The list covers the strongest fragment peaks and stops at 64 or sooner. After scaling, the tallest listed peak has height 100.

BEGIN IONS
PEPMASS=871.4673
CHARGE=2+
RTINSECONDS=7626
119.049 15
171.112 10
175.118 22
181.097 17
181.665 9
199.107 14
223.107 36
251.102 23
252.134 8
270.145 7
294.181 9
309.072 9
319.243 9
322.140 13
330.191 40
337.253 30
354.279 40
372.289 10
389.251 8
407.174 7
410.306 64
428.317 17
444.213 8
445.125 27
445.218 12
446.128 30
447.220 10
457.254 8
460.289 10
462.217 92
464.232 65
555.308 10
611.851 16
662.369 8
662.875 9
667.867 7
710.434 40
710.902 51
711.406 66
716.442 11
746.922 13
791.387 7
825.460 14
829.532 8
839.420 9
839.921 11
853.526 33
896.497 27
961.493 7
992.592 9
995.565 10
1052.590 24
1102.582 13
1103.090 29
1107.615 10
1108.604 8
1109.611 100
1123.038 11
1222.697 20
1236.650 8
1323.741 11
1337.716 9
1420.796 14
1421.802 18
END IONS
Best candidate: SYAPTIGGVADHLATLR [0.99]
Molecular formula: C77H124N22O24
Monoisotopic mass: 1740.9159 Da
Bond coverage: 13 of 16
Protein match: 1-deoxy-D-xylulose-5-phosphate synthase (dxs, P9WNS3)
Position in protein: 176-192
Protein's organism: Mycobacterium tuberculosis
Annotated peaks: 175.118 [y1] | 223.107 [a2] | 251.102 [b2] | 252.134 [internal-APT-H2O] | 270.145 [internal-APT] | 322.140 [b3] | 389.251 [y3] | 460.289 [y4] | 555.308 [y11++] | 611.851 [y12++] | 662.369 [y13++] | 662.875 [y13++ isotope] | 710.434 [y6] | 710.902 [y14++] | 711.406 [y14++ isotope] | 825.460 [y7] | 896.497 [y8] | 995.565 [y9] | 1052.590 [y10] | 1109.611 [y11] | 1222.697 [y12] | 1323.741 [y13] | 1420.796 [y14] | 1421.802 [y14 isotope]

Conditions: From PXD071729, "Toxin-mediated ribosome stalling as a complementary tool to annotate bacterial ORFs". In terms of species, the sample is from Mycobacterium tuberculosis H37Rv. Cleavage enzyme: trypsin. Spectrometer: Orbitrap Eclipse.